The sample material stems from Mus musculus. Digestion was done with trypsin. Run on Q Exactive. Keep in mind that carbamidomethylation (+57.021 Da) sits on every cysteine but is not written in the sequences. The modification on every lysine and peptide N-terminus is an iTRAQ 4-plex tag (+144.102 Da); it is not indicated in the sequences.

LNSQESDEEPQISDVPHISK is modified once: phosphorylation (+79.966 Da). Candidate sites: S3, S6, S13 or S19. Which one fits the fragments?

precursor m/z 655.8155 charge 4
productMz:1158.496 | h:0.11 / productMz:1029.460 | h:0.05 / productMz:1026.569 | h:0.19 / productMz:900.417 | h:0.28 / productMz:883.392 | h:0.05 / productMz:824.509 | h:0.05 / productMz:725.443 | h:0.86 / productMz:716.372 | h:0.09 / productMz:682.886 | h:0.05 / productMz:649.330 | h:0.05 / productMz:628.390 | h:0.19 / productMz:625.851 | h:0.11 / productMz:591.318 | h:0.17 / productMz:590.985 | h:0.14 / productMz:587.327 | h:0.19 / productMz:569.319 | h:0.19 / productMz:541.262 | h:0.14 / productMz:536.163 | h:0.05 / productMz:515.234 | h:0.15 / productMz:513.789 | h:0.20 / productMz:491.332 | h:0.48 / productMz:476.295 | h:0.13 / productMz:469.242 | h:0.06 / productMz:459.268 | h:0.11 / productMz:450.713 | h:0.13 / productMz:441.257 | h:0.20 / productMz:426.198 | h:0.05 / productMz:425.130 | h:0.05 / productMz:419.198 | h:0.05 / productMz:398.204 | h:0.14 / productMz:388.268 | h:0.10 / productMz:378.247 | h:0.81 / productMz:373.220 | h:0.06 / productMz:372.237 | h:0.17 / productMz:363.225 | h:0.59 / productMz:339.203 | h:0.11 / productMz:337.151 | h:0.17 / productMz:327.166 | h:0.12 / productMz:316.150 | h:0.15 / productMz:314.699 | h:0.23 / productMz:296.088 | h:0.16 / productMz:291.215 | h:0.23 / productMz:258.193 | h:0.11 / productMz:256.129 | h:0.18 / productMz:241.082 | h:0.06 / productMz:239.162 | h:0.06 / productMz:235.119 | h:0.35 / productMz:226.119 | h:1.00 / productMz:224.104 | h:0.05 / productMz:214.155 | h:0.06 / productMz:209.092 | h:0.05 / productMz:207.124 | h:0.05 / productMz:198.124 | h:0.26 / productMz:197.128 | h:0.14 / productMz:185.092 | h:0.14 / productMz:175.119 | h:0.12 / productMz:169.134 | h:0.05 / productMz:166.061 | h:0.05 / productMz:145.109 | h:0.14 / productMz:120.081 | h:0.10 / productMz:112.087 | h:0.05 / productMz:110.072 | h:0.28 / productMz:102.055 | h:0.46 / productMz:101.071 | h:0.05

b3+ at 459.268, b4+ at 587.327 and b5+ at 716.372 can be explained by S6 but not by S3. What is seen for y8++ at 513.789, y11++ at 682.886 and y8+ at 1026.569 fits S6 and does not fit S13. Fits S6, not S19: y5++ at 363.225, y2+ at 378.247 and y5+ at 725.443. It is on S6, making the peptide LNSQES[+79.9663]DEEPQISDVPHISK.

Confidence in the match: almost certain
Peak identities:
226.12 → internal PQ
725.44 → y5+
378.25 → y2+
363.23 → y5++
491.33 → y3+
102.06 → Imm-E
235.12 → internal PH
110.07 → Imm-H
900.42 → b7-H3PO4+
198.12 → internal PQ-CO
291.22 → y1+
314.70 → y4++
513.79 → y8++
441.26 → b3-H2O+
569.32 → b4-H2O+
587.33 → b4+
628.39 → y4+
1026.57 → y8+
372.24 → b2+
316.15 → internal ISD
145.11 → cleaved tag
197.13 → internal VP
541.26 → internal PQISD
625.85 → y10-NH3++
339.20 → internal PQI
1158.50 → b9-H3PO4+
459.27 → b3+
258.19 → b1+
716.37 → b5+
101.07 → Imm-Q
169.13 → internal VP-CO
1029.46 → b8-H3PO4+
824.51 → y6+
207.12 → internal PH-CO
682.89 → y11++